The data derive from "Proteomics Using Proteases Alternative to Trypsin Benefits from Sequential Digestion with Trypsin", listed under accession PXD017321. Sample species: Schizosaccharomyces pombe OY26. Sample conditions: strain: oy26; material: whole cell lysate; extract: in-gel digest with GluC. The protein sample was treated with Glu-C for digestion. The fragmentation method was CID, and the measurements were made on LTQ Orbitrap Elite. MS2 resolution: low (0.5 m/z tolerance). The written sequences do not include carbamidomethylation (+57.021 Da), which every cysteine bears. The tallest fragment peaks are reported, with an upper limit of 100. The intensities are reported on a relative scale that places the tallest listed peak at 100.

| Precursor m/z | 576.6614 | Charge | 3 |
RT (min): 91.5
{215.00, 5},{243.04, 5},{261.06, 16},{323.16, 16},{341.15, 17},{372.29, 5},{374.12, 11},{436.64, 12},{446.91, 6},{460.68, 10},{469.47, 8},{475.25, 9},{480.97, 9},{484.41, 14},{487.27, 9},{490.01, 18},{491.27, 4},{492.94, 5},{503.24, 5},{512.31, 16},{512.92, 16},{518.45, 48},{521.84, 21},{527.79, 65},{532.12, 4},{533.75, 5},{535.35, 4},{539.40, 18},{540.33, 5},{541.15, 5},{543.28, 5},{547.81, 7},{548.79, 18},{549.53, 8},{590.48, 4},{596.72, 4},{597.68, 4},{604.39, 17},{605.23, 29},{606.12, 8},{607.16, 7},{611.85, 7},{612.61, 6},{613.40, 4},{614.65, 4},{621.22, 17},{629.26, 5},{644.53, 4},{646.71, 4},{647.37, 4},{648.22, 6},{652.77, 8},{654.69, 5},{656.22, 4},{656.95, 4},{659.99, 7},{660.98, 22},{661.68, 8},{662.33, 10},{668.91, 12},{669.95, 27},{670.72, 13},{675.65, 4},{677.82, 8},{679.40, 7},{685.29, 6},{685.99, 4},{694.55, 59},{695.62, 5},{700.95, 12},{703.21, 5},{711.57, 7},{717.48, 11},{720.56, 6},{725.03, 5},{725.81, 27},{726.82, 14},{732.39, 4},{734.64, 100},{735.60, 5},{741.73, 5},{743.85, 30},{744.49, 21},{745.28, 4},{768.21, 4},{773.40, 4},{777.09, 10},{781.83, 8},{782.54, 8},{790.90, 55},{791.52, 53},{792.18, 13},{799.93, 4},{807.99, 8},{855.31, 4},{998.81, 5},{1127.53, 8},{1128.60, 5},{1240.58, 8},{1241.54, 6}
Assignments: 261.06 y2 +LE, 694.55 y11 2+, 743.85 y12 2+ +V, 807.99 y13 2+ +K, 341.15 b3 +[+42.0106]-AKV, 548.79 b9 2+, 605.23 b10 2+ +L, 669.95 b11 2+ +E, 734.64 b12 2+ +E, 790.90 b13 2+ +L, 527.79 b13 3+, 323.16 b3-H2O, 660.98 b11-H2O 2+
What it could be:
#1 [+42.0106]-AKVPRNFKLLEELE - 99%
Modifications: acetylation on the N-terminus | Chemical formula: C79H130N20O23 | Precursor error: +0.3 ppm | Matched intensity: 38% | Bond coverage: 8 of 13 | Protein match: Ubiquitin-conjugating enzyme spm2 (spm2, O74983) | Organism: Schizosaccharomyces pombe | Order not fixed by the main ion series: P4-L9